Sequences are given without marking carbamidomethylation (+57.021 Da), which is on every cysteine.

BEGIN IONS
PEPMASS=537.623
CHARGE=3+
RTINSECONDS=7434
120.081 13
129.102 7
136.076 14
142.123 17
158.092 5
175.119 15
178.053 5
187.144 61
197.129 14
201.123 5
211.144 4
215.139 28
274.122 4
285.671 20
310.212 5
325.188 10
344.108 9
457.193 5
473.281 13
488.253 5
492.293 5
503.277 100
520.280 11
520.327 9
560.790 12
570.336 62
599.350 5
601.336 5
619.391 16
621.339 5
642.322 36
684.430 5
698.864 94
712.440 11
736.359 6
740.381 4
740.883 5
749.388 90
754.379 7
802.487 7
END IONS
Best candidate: ITLYDIRDELFGR
Match confidence: 0.99
Other possibilities: nothing close
Modified residues: none | Theoretical neutral mass: 1609.8464 Da | Intensity explained: 68% | Bonds covered: 9 of 12 | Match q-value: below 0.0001 | Observed mass: 1609.847 Da
Fragment matches:
503.277 y8^2
698.864 y11^2
749.388 y12^2
187.144 a2
642.322 y10^2
215.139 b2
175.119 y1
136.076 imm(Y)
197.129 b2-18
120.081 imm(F)
560.790 y9^2
736.359 y6
492.293 y4
310.212 b3-18
740.883 y12-18^2+i
621.339 y5
158.092 y1-17
740.381 y12-18^2

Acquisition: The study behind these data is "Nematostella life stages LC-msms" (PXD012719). The material is from Nematostella vectensis. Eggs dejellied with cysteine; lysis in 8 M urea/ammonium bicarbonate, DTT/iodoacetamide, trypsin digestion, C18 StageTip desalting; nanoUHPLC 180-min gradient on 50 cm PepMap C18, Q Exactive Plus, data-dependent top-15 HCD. Peptides were generated by digestion with trypsin. The spectra were recorded with HCD fragmentation.